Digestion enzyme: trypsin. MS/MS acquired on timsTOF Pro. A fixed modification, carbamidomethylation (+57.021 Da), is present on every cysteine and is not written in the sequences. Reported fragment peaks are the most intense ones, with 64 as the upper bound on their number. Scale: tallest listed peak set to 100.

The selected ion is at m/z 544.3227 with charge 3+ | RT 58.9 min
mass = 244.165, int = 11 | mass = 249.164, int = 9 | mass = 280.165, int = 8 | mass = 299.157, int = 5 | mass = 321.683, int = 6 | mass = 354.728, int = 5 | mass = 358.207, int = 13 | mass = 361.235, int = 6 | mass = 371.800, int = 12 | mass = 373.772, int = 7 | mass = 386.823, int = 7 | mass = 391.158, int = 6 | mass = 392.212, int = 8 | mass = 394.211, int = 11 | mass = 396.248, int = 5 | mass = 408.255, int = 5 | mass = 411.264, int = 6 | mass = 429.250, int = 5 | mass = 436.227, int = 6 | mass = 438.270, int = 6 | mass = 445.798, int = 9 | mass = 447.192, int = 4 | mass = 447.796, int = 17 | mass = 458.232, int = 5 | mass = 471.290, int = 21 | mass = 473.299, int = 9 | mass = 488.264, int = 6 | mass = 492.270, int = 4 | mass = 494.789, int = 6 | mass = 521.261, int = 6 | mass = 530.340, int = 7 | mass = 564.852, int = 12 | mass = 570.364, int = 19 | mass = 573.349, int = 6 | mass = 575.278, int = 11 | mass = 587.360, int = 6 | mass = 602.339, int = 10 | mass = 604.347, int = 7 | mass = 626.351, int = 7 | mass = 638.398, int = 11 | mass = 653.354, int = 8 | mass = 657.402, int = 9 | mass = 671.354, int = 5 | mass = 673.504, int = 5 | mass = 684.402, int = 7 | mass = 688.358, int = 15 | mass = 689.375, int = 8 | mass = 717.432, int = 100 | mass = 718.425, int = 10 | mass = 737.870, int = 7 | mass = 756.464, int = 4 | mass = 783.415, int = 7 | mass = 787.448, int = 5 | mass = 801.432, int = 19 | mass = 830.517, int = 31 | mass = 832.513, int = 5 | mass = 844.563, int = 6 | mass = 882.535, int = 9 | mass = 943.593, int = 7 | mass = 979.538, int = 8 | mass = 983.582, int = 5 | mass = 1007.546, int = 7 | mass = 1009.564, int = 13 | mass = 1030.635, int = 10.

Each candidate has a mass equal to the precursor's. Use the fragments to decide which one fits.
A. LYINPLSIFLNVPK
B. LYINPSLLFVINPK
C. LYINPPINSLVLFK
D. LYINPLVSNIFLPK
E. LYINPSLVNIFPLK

Answer: B
Matched b and y ions by option: 5 for A, 9 for B, 1 for C, 2 for D and 4 for E.

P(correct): 0.99
Assigned peaks:
m/z 717.43: y6
m/z 830.52: y7
m/z 471.29: y4
m/z 570.36: y5
m/z 688.36: b6
m/z 358.21: y3
m/z 244.17: y2
m/z 1030.64: y9
m/z 249.16: a2
m/z 943.59: y8